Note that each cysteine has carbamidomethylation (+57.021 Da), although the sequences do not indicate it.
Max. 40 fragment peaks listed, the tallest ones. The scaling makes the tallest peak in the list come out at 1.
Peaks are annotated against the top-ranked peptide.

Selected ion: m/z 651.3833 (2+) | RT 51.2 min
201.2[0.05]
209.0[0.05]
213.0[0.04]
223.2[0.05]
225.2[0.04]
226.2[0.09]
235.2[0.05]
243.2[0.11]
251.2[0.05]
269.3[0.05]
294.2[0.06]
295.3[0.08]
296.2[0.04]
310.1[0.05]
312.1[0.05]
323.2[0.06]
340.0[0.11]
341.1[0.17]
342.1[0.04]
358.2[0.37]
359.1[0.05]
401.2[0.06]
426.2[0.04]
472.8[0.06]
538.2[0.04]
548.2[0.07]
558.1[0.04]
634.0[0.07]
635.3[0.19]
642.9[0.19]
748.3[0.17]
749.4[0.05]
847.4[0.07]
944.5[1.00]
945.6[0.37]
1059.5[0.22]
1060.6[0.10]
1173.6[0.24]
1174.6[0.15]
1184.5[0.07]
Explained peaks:
- 401.2: y_3
- 548.2: y_4
- 635.3: y_5
- 748.3: y_6
- 847.4: y_7
- 944.5: y_8
- 472.8: y_8++
- 1059.5: y_9
- 1173.6: y_10
- 243.2: b_2
- 358.2: b_3
- 225.2: b_2-H2O
- 226.2: b_2-NH3
- 340.0: b_3-H2O
- 341.1: b_3-NH3
- 359.1: b_3 iso1
- 749.4: y_6 iso1
- 945.6: y_8 iso1
- 1060.6: y_9 iso1
- 1174.6: y_10 iso1
Call: KNDPVLSFLLR
Assignment confidence: secure
Molecular formula: C60H100N16O16 | Theoretical neutral mass: 1300.7503 Da | From protein: Uncharacterized N-acetyltransferase YkwB (ykwB, Q796K9) | Residues: 179-189 | Order not shown by the fragments: L9-R11

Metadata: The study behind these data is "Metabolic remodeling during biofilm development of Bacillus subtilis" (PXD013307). Sample from Bacillus subtilis subsp. subtilis NCIB 3610 = ATCC 6051 = DSM 10. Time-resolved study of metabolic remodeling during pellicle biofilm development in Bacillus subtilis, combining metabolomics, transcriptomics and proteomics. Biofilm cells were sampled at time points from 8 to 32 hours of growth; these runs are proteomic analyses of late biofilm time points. Conditions of this sample: strain: NCIB 3610; material: pellicle biofilm cells; time: 28 h. Peptides were produced with trypsin as the protease. The fragments were produced by HCD. Fragments were measured at unit resolution, so match them within 0.5 m/z.